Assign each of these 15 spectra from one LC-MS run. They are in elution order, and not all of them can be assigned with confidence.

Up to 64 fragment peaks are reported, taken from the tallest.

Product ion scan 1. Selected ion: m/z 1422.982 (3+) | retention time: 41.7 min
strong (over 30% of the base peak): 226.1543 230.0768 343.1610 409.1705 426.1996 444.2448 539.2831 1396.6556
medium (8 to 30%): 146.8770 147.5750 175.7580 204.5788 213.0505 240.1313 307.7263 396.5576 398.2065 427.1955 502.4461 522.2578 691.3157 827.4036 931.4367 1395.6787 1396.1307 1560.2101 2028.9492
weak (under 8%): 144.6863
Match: DNLTLWTSSEAEQPAAAGHADAPQ(+0.98)QEEQKTEGTAEEPKAE isolated at M+1, 0.20 / DNLTLWTSSEAEQPAAAGHADAPQQ(+0.98)EEQKTEGTAEEPKAE isolated at M+1, 0.20 / DNLTLWTSSEAEQPAAAGHADAPQQEEQ(+0.98)KTEGTAEEPKAE isolated at M+1, 0.20
Matched peaks, assuming the first: [(213.0505, "b2-NH3"), (226.1543, "int PK"), (230.0768, "b2"), (343.1610, "b3"), (426.1996, "b4-H2O"), (444.2448, "y4"), (539.2831, "b5-H2O"), (1396.1307, "y27++"), (1560.2101, "y30++")]

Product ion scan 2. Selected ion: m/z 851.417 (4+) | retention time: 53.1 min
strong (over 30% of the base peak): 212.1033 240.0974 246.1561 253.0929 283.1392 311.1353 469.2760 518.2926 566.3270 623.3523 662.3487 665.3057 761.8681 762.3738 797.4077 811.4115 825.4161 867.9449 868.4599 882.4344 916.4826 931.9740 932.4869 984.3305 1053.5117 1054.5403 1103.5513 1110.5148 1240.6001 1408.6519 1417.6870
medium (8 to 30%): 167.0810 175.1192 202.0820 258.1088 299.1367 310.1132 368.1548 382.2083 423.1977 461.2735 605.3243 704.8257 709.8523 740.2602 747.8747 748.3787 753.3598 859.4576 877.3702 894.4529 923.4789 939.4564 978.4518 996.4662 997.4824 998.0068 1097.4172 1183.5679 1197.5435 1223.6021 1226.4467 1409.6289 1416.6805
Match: HN(+0.98)GIQNPDLIHPGQVLQMPNSGGGGGYGSGGGSLK isolated at M+1, 0.90
Monoisotopic mass: 3400.6219 Da
Matched peaks: [(202.0820, "int NS"), (212.1033, "b4++"), (253.0929, "b2"), (283.1392, "int PGQ"), (299.1367, "int PNS"), (310.1132, "b3"), (382.2083, "int PGQV"), (423.1977, "b4"), (461.2735, "y5"), (469.2760, "int QVLQ"), (518.2926, "y6"), (605.3243, "y7"), (623.3523, "int PGQVLQ"), (662.3487, "y8"), (665.3057, "b6"), (704.8257, "y17++"), (753.3598, "b14-NH3++"), (761.8681, "b14++"), (762.3738, "b14++ isotope"), (811.4115, "b15++"), (825.4161, "y9"), (867.9449, "b16++"), (877.3702, "b8"), (882.4344, "y10"), (923.4789, "b17-NH3++"), (931.9740, "b17++"), (939.4564, "y11"), (978.4518, "y12-H2O"), (996.4662, "y12"), (997.4824, "b18++"), (1053.5117, "y13"), (1103.5513, "b10"), (1110.5148, "y14"), (1197.5435, "y15"), (1223.6021, "b11-NH3"), (1240.6001, "b11"), (1408.6519, "y17"), (1417.6870, "y30-NH3++")]

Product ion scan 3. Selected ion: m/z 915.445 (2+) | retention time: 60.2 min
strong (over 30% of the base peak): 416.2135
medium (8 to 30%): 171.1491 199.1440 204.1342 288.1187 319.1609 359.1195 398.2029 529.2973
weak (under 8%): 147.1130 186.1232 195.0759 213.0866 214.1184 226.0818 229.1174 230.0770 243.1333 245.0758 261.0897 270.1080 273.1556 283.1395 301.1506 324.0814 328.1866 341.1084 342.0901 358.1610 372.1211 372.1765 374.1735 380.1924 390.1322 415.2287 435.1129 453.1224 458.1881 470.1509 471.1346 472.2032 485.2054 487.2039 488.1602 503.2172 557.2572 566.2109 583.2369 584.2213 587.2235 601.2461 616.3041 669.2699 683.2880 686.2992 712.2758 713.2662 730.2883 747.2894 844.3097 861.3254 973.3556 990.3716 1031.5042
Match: VVENDELEMEIIPN(+0.98)GK, 0.98
Monoisotopic mass: 1828.8764 Da
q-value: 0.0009
Matched peaks: [(147.1130, "y1"), (171.1491, "a2"), (186.1232, "y2-H2O"), (199.1440, "b2"), (204.1342, "y2"), (213.0866, "int PN(+0.98)"), (229.1174, "int VE"), (230.0770, "int ND"), (243.1333, "int EL"), (245.0758, "int DE"), (261.0897, "int EM"), (270.1080, "int PN(+0.98)G"), (301.1506, "y3-H2O"), (319.1609, "y3"), (328.1866, "b3"), (341.1084, "int END-H2O"), (358.1610, "int DEL"), (359.1195, "int END"), (372.1211, "int EME-H2O"), (372.1765, "int ELE"), (374.1735, "int LEM"), (390.1322, "int EME"), (398.2029, "y4-H2O"), (416.2135, "y4"), (458.1881, "int VEND"), (472.2032, "int NDEL"), (487.2039, "int DELE"), (488.1602, "int ENDE"), (503.2172, "int ELEM"), (529.2973, "y5"), (557.2572, "b5"), (669.2699, "b6-NH3"), (686.2992, "b6"), (1031.5042, "y9")]

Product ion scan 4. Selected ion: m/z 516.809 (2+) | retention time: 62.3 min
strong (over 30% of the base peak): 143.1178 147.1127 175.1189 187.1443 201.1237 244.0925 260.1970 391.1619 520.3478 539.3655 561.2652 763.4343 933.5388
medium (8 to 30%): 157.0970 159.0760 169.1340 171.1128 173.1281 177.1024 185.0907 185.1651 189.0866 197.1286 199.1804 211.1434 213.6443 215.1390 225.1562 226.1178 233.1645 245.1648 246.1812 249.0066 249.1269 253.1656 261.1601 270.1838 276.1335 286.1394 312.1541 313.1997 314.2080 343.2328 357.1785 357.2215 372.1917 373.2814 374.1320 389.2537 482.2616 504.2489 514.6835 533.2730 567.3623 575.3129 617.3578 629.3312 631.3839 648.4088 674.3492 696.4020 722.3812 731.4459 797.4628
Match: VGIDQFLLK, 0.99
Monoisotopic mass: 1031.6015 Da
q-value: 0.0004
Matched peaks: [(147.1127, "y1"), (157.0970, "b2"), (260.1970, "y2"), (270.1838, "b3"), (286.1394, "int GID"), (357.1785, "int IDQ"), (373.2814, "y3"), (391.1619, "int DQF"), (504.2489, "int IDQF"), (520.3478, "y4"), (631.3839, "y5-NH3"), (648.4088, "y5"), (763.4343, "y6"), (933.5388, "y8")]

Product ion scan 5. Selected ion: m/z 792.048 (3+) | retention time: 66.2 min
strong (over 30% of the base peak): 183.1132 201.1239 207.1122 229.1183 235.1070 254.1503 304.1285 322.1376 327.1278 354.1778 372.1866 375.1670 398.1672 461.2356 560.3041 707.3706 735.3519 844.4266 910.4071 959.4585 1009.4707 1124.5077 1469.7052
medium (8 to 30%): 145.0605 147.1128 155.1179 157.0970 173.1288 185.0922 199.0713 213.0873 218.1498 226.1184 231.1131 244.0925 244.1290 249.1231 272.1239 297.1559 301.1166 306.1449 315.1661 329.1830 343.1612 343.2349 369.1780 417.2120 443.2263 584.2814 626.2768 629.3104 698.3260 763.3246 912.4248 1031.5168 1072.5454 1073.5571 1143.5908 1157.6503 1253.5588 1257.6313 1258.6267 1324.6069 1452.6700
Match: GAN(+0.98)GVAYASLPDNAIDHFVDQAK, 0.90
Monoisotopic mass: 2373.1237 Da
Matched peaks: [(147.1128, "y1"), (201.1239, "y2-NH3"), (218.1498, "y2"), (244.0925, "b3"), (272.1239, "int N(+0.98)GV"), (301.1166, "b4"), (304.1285, "int YAS-H2O"), (306.1449, "int AYA"), (322.1376, "int YAS"), (327.1278, "int PDN"), (329.1830, "y3-NH3"), (343.1612, "int VDQ"), (398.1672, "int PDNA"), (443.2263, "y4-H2O"), (461.2356, "y4"), (560.3041, "y5"), (626.2768, "int PDNAID"), (629.3104, "y11++"), (707.3706, "y6"), (735.3519, "y13++"), (844.4266, "y7"), (959.4585, "y8"), (1072.5454, "y9"), (1073.5571, "y9 isotope"), (1143.5908, "y10"), (1257.6313, "y11"), (1258.6267, "y11 isotope"), (1452.6700, "y13-NH3"), (1469.7052, "y13")]

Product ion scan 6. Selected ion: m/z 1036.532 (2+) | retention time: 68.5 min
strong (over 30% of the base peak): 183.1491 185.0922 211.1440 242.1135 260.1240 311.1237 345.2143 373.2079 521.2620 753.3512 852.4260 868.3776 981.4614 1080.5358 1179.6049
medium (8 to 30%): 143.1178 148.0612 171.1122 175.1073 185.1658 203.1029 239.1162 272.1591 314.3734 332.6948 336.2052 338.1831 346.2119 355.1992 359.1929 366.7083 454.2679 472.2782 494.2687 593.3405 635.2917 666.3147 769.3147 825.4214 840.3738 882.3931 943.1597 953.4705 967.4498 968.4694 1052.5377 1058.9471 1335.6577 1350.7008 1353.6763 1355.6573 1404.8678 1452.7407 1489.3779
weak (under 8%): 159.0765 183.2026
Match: TTGIVLDSGDGVTHVVPIYE, 0.90
Monoisotopic mass: 2071.0474 Da
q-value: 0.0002
Matched peaks: [(148.0612, "y1"), (175.1073, "a2"), (185.0922, "b2-H2O"), (203.1029, "b2"), (242.1135, "b3-H2O"), (260.1240, "b3"), (272.1591, "int TGI"), (311.1237, "y2"), (336.2052, "int HVV"), (338.1831, "int VTH"), (345.2143, "a4"), (355.1992, "b4-H2O"), (373.2079, "b4"), (454.2679, "b5-H2O"), (472.2782, "b5"), (521.2620, "y4"), (1335.6577, "b14-H2O"), (1353.6763, "b14"), (1452.7407, "b15")]

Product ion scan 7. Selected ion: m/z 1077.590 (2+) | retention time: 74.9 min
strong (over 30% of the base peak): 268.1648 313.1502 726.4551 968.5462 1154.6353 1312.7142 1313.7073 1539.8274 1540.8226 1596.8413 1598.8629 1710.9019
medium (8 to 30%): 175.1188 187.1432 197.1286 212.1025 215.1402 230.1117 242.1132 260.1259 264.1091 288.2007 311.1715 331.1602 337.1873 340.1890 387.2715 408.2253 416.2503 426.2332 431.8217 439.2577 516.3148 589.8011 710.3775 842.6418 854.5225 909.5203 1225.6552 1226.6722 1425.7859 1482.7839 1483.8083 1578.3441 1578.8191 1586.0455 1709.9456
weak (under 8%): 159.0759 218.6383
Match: ITASALGGGLSAWNQPIEVIR isolated at M+1, 0.99
Monoisotopic mass: 2152.1641 Da
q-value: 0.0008
Matched peaks: [(159.0759, "int AS"), (175.1188, "y1"), (187.1432, "a2"), (197.1286, "b2-H2O"), (212.1025, "int ASA-H2O"), (215.1402, "b2"), (230.1117, "int ASA"), (242.1132, "int TAS-H2O"), (260.1259, "int TAS"), (268.1648, "b3-H2O"), (288.2007, "y2"), (331.1602, "int TASA"), (340.1890, "int PIE"), (387.2715, "y3"), (426.2332, "b5-H2O"), (439.2577, "int PIEV"), (516.3148, "y4"), (710.3775, "b9-H2O"), (726.4551, "y6"), (854.5225, "y7"), (968.5462, "y8"), (1154.6353, "y9"), (1225.6552, "y10"), (1312.7142, "y11"), (1313.7073, "y11 isotope"), (1425.7859, "y12"), (1482.7839, "y13"), (1539.8274, "y14"), (1540.8226, "y14 isotope"), (1578.8191, "y15-H2O"), (1596.8413, "y15"), (1709.9456, "y16")]

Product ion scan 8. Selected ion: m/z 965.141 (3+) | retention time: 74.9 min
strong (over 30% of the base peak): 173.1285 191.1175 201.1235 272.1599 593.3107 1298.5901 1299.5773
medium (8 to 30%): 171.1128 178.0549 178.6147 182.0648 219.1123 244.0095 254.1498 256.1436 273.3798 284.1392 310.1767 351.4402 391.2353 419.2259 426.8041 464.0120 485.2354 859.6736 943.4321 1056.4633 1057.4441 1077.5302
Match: TVAFVPISGFHGDNMLEPTTNAPWYK isolated at M+1, 0.60
Matched peaks: [(171.1128, "int VA"), (173.1285, "a2"), (191.1175, "int AF-CO"), (201.1235, "b2"), (219.1123, "int AF"), (254.1498, "b3-H2O"), (256.1436, "int PW-CO"), (272.1599, "b3"), (284.1392, "int PW"), (310.1767, "y2"), (391.2353, "a4"), (419.2259, "b4"), (485.2354, "int PTTNA"), (593.3107, "y4"), (1077.5302, "y9")]

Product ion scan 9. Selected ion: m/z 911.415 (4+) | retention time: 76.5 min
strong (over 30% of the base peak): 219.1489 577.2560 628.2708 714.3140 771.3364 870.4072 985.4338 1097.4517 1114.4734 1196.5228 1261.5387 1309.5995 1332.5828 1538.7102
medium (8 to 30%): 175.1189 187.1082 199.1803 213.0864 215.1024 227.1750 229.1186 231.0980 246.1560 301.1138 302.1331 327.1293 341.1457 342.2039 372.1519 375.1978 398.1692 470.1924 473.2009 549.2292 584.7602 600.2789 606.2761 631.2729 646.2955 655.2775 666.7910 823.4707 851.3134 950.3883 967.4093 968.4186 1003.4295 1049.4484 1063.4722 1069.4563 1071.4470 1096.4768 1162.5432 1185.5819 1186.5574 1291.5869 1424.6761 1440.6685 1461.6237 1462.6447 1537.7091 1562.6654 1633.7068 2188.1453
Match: FVDEHPGGEEVLLDVAGQDATEAFEDVGHSDEAR isolated at M+2, 0.99
Monoisotopic mass: 3639.6237 Da
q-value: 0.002
Matched peaks: [(175.1189, "y1"), (187.1082, "int VD-CO"), (199.1803, "int LL-CO"), (213.0864, "int TE-H2O"), (215.1024, "int VD"), (219.1489, "a2"), (227.1750, "int LL"), (229.1186, "int EV"), (231.0980, "int TE"), (246.1560, "y2"), (301.1138, "int GQD"), (302.1331, "int ATE"), (341.1457, "int PGGE"), (342.2039, "int EVL"), (372.1519, "int AGQD"), (375.1978, "y3"), (473.2009, "b4-H2O"), (549.2292, "b10++"), (577.2560, "y5"), (600.2789, "a5"), (628.2708, "b5"), (631.2729, "y11++"), (646.2955, "b12-H2O++"), (666.7910, "y12++"), (714.3140, "y6"), (771.3364, "y7"), (870.4072, "y8"), (950.3883, "b9-H2O"), (967.4093, "y18++"), (968.4186, "b9"), (985.4338, "y9"), (1069.4563, "a10"), (1096.4768, "y10-H2O"), (1097.4517, "b10"), (1114.4734, "y10"), (1196.5228, "b11"), (1261.5387, "y11"), (1291.5869, "b12-H2O"), (1309.5995, "b12"), (1332.5828, "y12"), (1461.6237, "y13"), (1537.7091, "b14"), (1538.7102, "b14 isotope"), (1562.6654, "y14"), (1633.7068, "y15")]

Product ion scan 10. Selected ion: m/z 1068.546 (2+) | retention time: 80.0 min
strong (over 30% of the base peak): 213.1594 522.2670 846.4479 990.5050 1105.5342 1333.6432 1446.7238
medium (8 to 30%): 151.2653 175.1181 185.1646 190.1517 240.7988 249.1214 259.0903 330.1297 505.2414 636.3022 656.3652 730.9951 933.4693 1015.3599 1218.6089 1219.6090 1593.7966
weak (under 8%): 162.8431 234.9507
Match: VLAEEFLDIN(+0.98)GSPINPYSR isolated at M+1, 0.90
Monoisotopic mass: 2134.0583 Da
Matched peaks: [(175.1181, "y1"), (185.1646, "a2"), (213.1594, "b2"), (259.0903, "int EE"), (330.1297, "int AEE"), (505.2414, "y4-NH3"), (522.2670, "y4"), (636.3022, "y5"), (846.4479, "y7"), (933.4693, "y8"), (990.5050, "y9"), (1105.5342, "y10"), (1218.6089, "y11"), (1219.6090, "y11 isotope"), (1333.6432, "y12"), (1446.7238, "y13"), (1593.7966, "y14")]

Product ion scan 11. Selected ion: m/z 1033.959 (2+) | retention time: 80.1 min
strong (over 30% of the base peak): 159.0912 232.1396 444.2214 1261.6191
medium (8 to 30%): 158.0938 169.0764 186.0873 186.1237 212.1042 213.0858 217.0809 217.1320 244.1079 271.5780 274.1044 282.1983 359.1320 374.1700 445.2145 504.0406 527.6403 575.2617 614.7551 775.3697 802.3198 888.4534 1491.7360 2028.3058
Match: TDGWDTEPFELTVMPDGR isolated at M+1, 0.99
Monoisotopic mass: 2064.9099 Da
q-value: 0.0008
Matched peaks: [(158.0938, "y1-NH3"), (159.0912, "immonium W"), (213.0858, "int PD"), (217.0809, "b2"), (232.1396, "y2"), (244.1079, "int GW"), (274.1044, "b3"), (359.1320, "int DGW"), (374.1700, "int EPF"), (444.2214, "y4"), (575.2617, "y5"), (775.3697, "y7"), (888.4534, "y8"), (1261.6191, "y11"), (1491.7360, "y13")]

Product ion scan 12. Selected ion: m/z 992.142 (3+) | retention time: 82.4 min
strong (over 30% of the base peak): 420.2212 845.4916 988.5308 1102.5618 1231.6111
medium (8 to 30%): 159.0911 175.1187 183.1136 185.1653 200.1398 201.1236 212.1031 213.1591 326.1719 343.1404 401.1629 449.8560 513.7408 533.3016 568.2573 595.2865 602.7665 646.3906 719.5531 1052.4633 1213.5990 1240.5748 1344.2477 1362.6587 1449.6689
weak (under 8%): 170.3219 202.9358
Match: GTLEGHN(+0.98)GWVTSLATSMENPNMLLSASR, 0.85 / GTLEGHNGWVTSLATSMENPNMLLSASR isolated at M+1, 0.05
A deamidated peptide is hard to tell from a heavier isotope of the unmodified one.
Monoisotopic mass: 2973.3961 Da
Matched peaks, assuming the first: [(159.0911, "immonium W"), (175.1187, "y1"), (183.1136, "int VT-H2O"), (201.1236, "int VT"), (212.1031, "int NP"), (420.2212, "y4"), (533.3016, "y5"), (568.2573, "b11-H2O++"), (595.2865, "b6"), (646.3906, "y6"), (988.5308, "y9"), (1052.4633, "b10"), (1102.5618, "y10"), (1213.5990, "y11-H2O"), (1231.6111, "y11"), (1240.5748, "b12"), (1362.6587, "y12"), (1449.6689, "y13")]

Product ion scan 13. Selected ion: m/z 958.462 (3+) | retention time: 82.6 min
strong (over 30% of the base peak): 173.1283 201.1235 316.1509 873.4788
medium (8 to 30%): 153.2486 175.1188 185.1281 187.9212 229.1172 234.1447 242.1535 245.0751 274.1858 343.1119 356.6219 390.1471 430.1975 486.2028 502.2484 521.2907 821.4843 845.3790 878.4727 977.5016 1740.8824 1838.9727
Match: SLDLFNEIAEDKEQFDKFYSAFSK isolated at M+2, 0.55
Matched peaks: [(173.1283, "a2"), (185.1281, "int IA"), (201.1235, "b2"), (229.1172, "int LD"), (234.1447, "y2"), (245.0751, "int ED"), (316.1509, "b3"), (977.5016, "y8")]

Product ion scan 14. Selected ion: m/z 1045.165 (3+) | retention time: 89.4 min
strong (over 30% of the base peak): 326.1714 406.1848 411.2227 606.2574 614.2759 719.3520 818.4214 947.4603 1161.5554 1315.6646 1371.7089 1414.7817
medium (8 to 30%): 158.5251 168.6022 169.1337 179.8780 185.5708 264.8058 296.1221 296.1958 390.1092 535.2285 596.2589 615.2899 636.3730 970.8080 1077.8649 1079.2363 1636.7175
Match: SADPTAAPVVDC(+57.02)NYLADPLDVEVLAEAC(+57.02)R isolated at M+2, 0.90
Monoisotopic mass: 3130.4587 Da
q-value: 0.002
Matched peaks: [(296.1958, "int PVV"), (326.1714, "int DPL"), (390.1092, "int DC(+57.02)N"), (406.1848, "y3"), (411.2227, "int PVVD"), (535.2285, "y4"), (596.2589, "b7-H2O"), (606.2574, "y5"), (614.2759, "b7"), (719.3520, "y6"), (818.4214, "y7"), (947.4603, "y8"), (1161.5554, "y10"), (1371.7089, "y12")]

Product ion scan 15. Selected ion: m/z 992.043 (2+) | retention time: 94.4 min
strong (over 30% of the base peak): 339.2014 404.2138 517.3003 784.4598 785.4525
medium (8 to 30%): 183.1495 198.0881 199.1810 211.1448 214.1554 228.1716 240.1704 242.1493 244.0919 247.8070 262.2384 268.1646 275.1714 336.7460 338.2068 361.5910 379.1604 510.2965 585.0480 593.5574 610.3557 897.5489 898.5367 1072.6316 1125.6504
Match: YN(+0.98)GAPLQIIDLPGIIEGAK, 0.85
Monoisotopic mass: 1982.0724 Da
Matched peaks: [(244.0919, "int N(+0.98)GA"), (268.1646, "int LPG"), (275.1714, "y3"), (339.2014, "int PLQ"), (404.2138, "y4"), (510.2965, "int PGIIE"), (517.3003, "y5"), (784.4598, "y8"), (897.5489, "y9"), (1125.6504, "y11")]

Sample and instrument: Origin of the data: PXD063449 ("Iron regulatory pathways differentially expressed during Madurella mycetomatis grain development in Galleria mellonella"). The sample was prepared from Madurella mycetomatis. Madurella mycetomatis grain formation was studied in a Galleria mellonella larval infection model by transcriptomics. Mycelia grown 7 days in iron-deplete medium, ground in liquid nitrogen, SDS lysis, FASP tryptic digest; 250 ng peptides on Dionex RSLCnano with Q Exactive, 2 h 13 min gradient, Top15 DDA; Proteome Discoverer search. Sample conditions: strain: MM55; material: mycelia; treatment: iron limitation; time: 7 days; medium: iron-deplete yeast nitrogen base with glucose and glutamine, pH 6.5; extract: SDS lysate, FASP tryptic digest. Proteolysis was carried out with trypsin. The instrument was Q Exactive, and the fragmentation method was HCD.